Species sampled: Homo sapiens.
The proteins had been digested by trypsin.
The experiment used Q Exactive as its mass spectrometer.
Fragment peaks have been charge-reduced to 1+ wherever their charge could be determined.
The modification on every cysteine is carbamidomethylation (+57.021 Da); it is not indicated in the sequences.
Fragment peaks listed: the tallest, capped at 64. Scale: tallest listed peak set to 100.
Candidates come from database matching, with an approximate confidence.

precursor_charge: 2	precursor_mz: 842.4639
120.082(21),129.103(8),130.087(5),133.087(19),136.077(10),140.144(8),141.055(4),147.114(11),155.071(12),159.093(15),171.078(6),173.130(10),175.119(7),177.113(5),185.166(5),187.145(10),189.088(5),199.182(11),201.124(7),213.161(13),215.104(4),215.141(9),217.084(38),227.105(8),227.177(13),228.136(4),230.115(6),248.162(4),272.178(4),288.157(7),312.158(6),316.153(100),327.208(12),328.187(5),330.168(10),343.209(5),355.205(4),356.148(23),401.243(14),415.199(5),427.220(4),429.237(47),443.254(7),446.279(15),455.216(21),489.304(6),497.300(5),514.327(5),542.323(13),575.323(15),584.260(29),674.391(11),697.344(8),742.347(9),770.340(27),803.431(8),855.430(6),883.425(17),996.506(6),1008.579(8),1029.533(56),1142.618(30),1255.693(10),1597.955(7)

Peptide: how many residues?
Residue count: 14.

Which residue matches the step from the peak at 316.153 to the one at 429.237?
The residue matching the gap of 113.084 is leucine or isoleucine (L/I), residue mass 113.084.

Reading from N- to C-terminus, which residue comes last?
Lysine [K].

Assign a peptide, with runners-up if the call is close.
- TDVLILPEEVEWIK (very high)

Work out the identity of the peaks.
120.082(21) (unassigned),129.103(8) (y1-H2O),130.087(5) (y1-NH3),133.087(19) (unassigned),136.077(10) (unassigned),140.144(8) (unassigned),141.055(4) (unassigned),147.114(11) (y1),155.071(12) (unassigned),159.093(15) (imm(W)),171.078(6) (unassigned),173.130(10) (unassigned),175.119(7) (unassigned),177.113(5) (unassigned),185.166(5) (internal VL-CO),187.145(10) (unassigned),189.088(5) (a2),199.182(11) (internal LI-CO),201.124(7) (unassigned),213.161(13) (internal VL),215.104(4) (internal DV),215.141(9) (unassigned),217.084(38) (b2),227.105(8) (internal PE),227.177(13) (internal LI),228.136(4) (unassigned),230.115(6) (unassigned),248.162(4) (unassigned),272.178(4) (unassigned),288.157(7) (a3),312.158(6) (unassigned),316.153(100) (b3),327.208(12) (unassigned),328.187(5) (internal DVL),330.168(10) (unassigned),343.209(5) (unassigned),355.205(4) (unassigned),356.148(23) (internal PEE),401.243(14) (a4),415.199(5) (internal VEW),427.220(4) (unassigned),429.237(47) (b4),443.254(7) (unassigned),446.279(15) (y3),455.216(21) (internal PEEV),489.304(6) (unassigned),497.300(5) (unassigned),514.327(5) (a5),542.323(13) (b5),575.323(15) (y4),584.260(29) (internal PEEVE),674.391(11) (y5),697.344(8) (unassigned),742.347(9) (unassigned),770.340(27) (internal PEEVEW),803.431(8) (y6),855.430(6) (unassigned),883.425(17) (unassigned),996.506(6) (unassigned),1008.579(8) (unassigned),1029.533(56) (y8),1142.618(30) (y9),1255.693(10) (y10),1597.955(7) (unassigned)

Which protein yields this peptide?
Endoplasmic reticulum aminopeptidase 1 (ERAP1, Q9NZ08), residues 586 to 599.

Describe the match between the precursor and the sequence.
The error is +0.1 ppm, given a calculated m/z of 842.4638.

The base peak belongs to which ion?
You are looking at b3 at m/z 316.153, which corresponds to the first 3 residues (TDV), charge 1+.